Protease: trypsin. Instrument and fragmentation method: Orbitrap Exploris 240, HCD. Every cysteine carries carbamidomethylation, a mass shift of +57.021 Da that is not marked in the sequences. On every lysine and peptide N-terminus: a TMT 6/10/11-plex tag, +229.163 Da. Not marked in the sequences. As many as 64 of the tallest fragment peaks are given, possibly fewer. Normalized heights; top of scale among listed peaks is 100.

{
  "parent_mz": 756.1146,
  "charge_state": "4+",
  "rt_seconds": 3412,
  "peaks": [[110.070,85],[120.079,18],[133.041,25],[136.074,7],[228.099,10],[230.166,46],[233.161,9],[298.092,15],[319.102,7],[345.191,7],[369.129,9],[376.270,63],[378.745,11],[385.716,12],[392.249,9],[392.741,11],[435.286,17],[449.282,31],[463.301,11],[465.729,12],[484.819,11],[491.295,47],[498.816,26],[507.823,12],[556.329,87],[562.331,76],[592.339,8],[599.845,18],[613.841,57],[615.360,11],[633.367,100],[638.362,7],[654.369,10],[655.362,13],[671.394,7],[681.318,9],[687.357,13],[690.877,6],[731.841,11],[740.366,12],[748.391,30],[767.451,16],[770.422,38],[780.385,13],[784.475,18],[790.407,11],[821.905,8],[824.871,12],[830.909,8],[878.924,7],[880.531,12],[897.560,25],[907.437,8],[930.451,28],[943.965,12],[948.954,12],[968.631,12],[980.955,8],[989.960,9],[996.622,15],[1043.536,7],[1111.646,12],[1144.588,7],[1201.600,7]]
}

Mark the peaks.
376.270 (y(1)+ +K); 491.295 (y(2)+ +D); 562.331 (y(3)+ +A); 633.367 (y(4)+ +A); 770.422 (y(5)+ +H); 385.716 (y(5)++); 930.451 (y(6)+ +C); 465.729 (y(6)++); 1043.536 (y(7)+ +I); 1144.588 (y(8)+ +T); 1201.600 (y(9)+ +G); 681.318 (y(10)++ +C); 731.841 (y(11)++ +T); 824.871 (y(13)++ +AD); 345.191 (b(1)+ +D); 671.394 (b(4)+ +RVA); 784.475 (b(5)+ +I); 392.741 (b(5)++); 897.560 (b(6)+ +L); 449.282 (b(6)++); 996.622 (b(7)+ +V); 498.816 (b(7)++); 1111.646 (b(8)+ +D); 556.329 (b(8)++); 613.841 (b(9)++ +D); 687.357 (b(10)++ +M[Oxidation]); 780.385 (b(12)++ +AD); 830.909 (b(13)++ +T); 989.960 (b(16)++ +CGT); 615.360 (y(4)-H2O+); 654.369 (b(4)-NH3+); 767.451 (b(5)-NH3+); 880.531 (b(6)-NH3+); 821.905 (b(13)-H2O++); 980.955 (b(16)-H2O++); 968.631 (a(7)+); 298.092 (internal-CH); 319.102 (internal-TCG); 369.129 (internal-CHA); 110.070 (H immonium); 133.041 (C(cam) immonium); 230.166 (whole tag)

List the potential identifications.
DRVAILVDDM[Oxidation]ADTCGTICHAADK (prob. 0.99)

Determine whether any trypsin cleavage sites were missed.
1, located after R2.

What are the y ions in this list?
y1, y2, y3, y4, y5, y6, y7, y8, y9, y10, y11 and y13.

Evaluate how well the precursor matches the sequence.
That is an error of -15.8 ppm, since the calculated m/z is 756.1266.